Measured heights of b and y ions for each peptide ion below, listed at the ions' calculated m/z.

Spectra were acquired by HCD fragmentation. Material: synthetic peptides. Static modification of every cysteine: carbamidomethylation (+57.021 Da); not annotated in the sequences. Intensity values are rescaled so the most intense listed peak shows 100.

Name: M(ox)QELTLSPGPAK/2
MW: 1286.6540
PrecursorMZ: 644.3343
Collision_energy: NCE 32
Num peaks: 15
147.1128 5 y1
218.1499 2 y2
276.1013 44 b2
315.2027 16 y3
372.2242 12 y4
405.1439 43 b3
469.2769 100 y5
518.2279 8 b4
556.3090 42 y6
619.2756 3 b5
669.3930 21 y7
770.4407 43 y8
883.5247 35 y9
1012.5673 30 y10
1140.6259 3 y11

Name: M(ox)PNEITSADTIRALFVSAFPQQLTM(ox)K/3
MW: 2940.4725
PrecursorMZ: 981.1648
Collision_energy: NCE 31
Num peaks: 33
147.1128 11 y1
245.0954 35 b2
294.1482 29 y2
359.1384 13 b3
395.1959 41 y3
431.2286 11 y7++
488.1810 42 b4
504.7628 4 y8++
508.2799 21 y4
601.2650 30 b5
636.3385 17 y5
702.3127 11 b6
708.8430 5 b13++
765.3851 12 b14++
838.9193 11 b15++
861.4499 94 y7
888.4535 11 b16++
931.9695 5 b17++
967.4880 7 b18++
984.0428 30 y17++
1008.5182 25 y8
1041.5563 13 y18++
1077.0748 14 y19++
1079.5554 16 y9
1120.5908 42 y20++
1166.5874 28 y10
1171.1146 100 y21++
1227.6567 40 y22++
1265.6559 11 y11
1292.1780 32 y23++
1349.1995 22 y24++
1397.7258 5 y25++
1412.7242 11 y12

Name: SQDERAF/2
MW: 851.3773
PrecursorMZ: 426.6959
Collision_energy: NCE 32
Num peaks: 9
166.0863 9 y1
216.0979 17 b2
237.1234 3 y2
331.1248 2 b3
393.2245 13 y3
522.2671 57 y4
616.2686 2 b5
637.2940 100 y5
765.3526 3 y6

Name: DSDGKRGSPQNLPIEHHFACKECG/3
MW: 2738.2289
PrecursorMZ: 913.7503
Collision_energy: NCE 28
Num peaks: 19
236.0699 50 y2
493.2075 17 y4
571.7629 33 b11++
573.2344 33 y9++
628.3049 83 b12++
653.2382 17 y5
676.8313 33 b13++
733.3734 17 b14++
742.8241 100 y12++
797.8947 33 b15++
803.3642 17 b8
866.4241 50 b16++
871.3437 50 y7
934.9536 33 b17++
1044.0063 50 b19++
1145.4615 17 y9
1188.0691 33 b21++
1255.6025 17 b12
1484.6410 17 y12

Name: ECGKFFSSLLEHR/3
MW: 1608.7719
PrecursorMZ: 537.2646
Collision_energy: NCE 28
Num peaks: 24
156.5926 6 y2++
175.1190 14 y1
221.1139 2 y3++
277.6559 28 y4++
290.0805 8 b2
312.1779 38 y2
334.1979 16 y5++
377.7140 14 y6++
421.2299 10 y7++
441.2205 70 y3
472.2025 4 b8++
494.7642 4 y8++
528.7446 4 b9++
554.3045 100 y4
568.2984 10 y9++
622.2654 2 b5
632.3458 2 y10++
660.8566 28 y11++
667.3886 18 y5
740.8719 6 y12++
754.4206 16 y6
841.4526 10 y7
943.3978 6 b8
1056.4819 4 b9

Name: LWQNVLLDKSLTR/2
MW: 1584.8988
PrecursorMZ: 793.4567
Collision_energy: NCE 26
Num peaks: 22
175.1190 8 y1
276.1666 6 y2
300.1707 38 b2
389.2507 6 y3
428.2292 19 b3
473.2900 1 y8++
476.2827 19 y4
542.2722 16 b4
579.8457 10 y10++
604.3777 39 y5
641.3406 34 b5
643.8750 85 y11++
719.4046 36 y6
736.9146 54 y12++
754.4246 11 b6
832.4887 50 y7
867.5087 5 b7
945.5728 100 y8
982.5356 10 b8
1044.6411 24 y9
1158.6841 48 y10
1286.7427 35 y11

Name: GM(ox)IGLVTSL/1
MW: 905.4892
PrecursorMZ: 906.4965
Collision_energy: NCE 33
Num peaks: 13
132.1019 3 y1
205.0641 51 b2
219.1339 12 y2
318.1482 27 b3
320.1816 17 y3
375.1697 100 b4
419.2500 3 y4
488.2537 71 b5
532.3341 3 y5
587.3221 26 b6
688.3698 10 b7
702.4396 4 y7
775.4019 8 b8

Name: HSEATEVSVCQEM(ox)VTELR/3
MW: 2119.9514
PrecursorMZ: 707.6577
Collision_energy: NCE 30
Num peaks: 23
175.1190 42 y1
225.0982 14 b2
288.2030 51 y2
354.1408 5 b3
377.6719 4 b7++
417.2456 23 y3
421.1880 25 b8++
425.1779 6 b4
518.2933 70 y4
526.2256 21 b5
591.2681 40 y9++
617.3617 47 y5
655.2682 100 b6
679.2881 17 b12++
754.3366 86 b7
764.3971 52 y6
841.3687 53 b8
893.4397 65 y7
940.4371 45 b9
1021.4983 48 y8
1100.4677 22 b10
1181.5289 65 y9
1280.5973 6 y10

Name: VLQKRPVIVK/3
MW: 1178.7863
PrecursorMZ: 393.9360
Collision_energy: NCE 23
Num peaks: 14
147.1128 17 y1
213.1598 14 b2
246.1812 5 y2
313.2108 6 b5++
411.2714 6 b7++
420.2949 18 y7++
467.8135 15 b8++
484.3242 100 y8++
517.3477 15 b9++
540.8662 90 y9++
555.3865 5 y5
722.4672 5 b6
821.5356 10 b7
934.6196 6 b8

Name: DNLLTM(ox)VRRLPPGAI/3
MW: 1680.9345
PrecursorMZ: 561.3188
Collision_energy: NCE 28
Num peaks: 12
132.1019 17 y1
203.1390 3 y2
230.0771 54 b2
343.1612 14 b3
454.2660 3 y5
489.8140 1 y9++
563.3317 6 y10++
613.8555 96 y11++
670.3976 100 y12++
726.9396 68 y13++
740.4086 5 b13++
775.9272 17 b14++

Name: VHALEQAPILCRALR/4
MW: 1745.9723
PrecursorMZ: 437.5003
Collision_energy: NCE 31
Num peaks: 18
175.1190 6 y1
237.1346 7 b2
275.6528 2 b5++
308.1717 10 b3
333.5358 13 y8+++
338.1896 1 y5++
339.6821 3 b6++
359.2401 2 y3
394.7316 11 y6++
421.2558 7 b4
451.2737 14 y7++
499.8000 100 y8++
535.3186 13 y9++
550.2984 13 b5
599.3479 3 y10++
678.3569 11 b6
749.3940 2 b7
824.4592 2 y14++

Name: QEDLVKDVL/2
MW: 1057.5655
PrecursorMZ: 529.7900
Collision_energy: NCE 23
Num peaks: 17
132.1019 100 y1
231.1703 18 y2
258.1085 29 b2
346.1973 5 y3
373.1354 11 b3
414.7085 13 b7++
464.2427 51 b8++
474.2922 83 y4
486.2195 10 b4
573.3607 66 y5
585.2878 13 b5
686.4447 13 y6
713.3828 5 b6
801.4716 50 y7
828.4098 18 b7
927.4782 39 b8
930.5142 7 y8

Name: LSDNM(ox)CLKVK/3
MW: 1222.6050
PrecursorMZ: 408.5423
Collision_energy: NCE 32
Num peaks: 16
147.1128 100 y1
201.1234 19 b2
246.1812 80 y2
324.1991 2 y5++
374.2762 42 y3
397.7168 13 y6++
430.1932 3 b4
454.7383 38 y7++
487.3603 25 y4
512.2517 25 y8++
555.7678 44 y9++
647.3909 49 y5
737.2593 6 b6
794.4263 17 y6
908.4692 9 y7
1023.4962 2 y8